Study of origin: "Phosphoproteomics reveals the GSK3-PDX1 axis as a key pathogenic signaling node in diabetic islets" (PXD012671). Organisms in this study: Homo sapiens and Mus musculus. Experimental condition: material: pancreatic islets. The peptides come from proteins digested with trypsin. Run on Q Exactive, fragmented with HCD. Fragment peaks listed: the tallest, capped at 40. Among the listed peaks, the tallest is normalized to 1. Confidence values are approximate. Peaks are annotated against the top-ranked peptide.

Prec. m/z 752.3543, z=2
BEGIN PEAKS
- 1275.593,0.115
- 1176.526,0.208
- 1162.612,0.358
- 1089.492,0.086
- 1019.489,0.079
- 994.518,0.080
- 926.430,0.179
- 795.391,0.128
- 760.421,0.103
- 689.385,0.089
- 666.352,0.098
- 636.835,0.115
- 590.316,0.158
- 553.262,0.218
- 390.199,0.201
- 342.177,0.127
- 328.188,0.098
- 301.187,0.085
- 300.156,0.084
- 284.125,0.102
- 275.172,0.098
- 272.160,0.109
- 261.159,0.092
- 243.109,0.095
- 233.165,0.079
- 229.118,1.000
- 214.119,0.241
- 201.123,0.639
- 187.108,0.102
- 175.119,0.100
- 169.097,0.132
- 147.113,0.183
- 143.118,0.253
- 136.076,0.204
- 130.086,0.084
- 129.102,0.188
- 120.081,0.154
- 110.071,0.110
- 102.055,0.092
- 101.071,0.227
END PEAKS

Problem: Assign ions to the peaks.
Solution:
- y1, 147.113
- y3, 390.199
- y4, 553.262
- y5, 666.352
- y6, 795.391
- y7, 926.430
- y8, 1089.492
- y9, 1176.526
- y10, 1275.593
- b2, 229.118
- b3, 328.188
- y1-H2O, 129.102
- y1-NH3, 130.086
- a2, 201.123
- int. VS-H2O, 169.097
- int. VS, 187.108
- immonium E, 102.055
- immonium Y, 136.076

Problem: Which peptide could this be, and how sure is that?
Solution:
1. VEVSYMEIYNEK (prob. 0.99)

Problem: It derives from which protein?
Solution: Kinesin-like protein KIF13A (KIF13A, Q9H1H9, Homo sapiens), residues 145 to 156 (shared; other genes: 3).

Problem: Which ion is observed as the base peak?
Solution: The annotation at m/z 229.118 is b2, which stands for the first 2 residues (VE), charge 1+.

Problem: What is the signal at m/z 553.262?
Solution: Peak m/z 553.262 -> y4: the last 4 residues (YNEK), charge 1+.

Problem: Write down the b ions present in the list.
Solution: b2 and b3.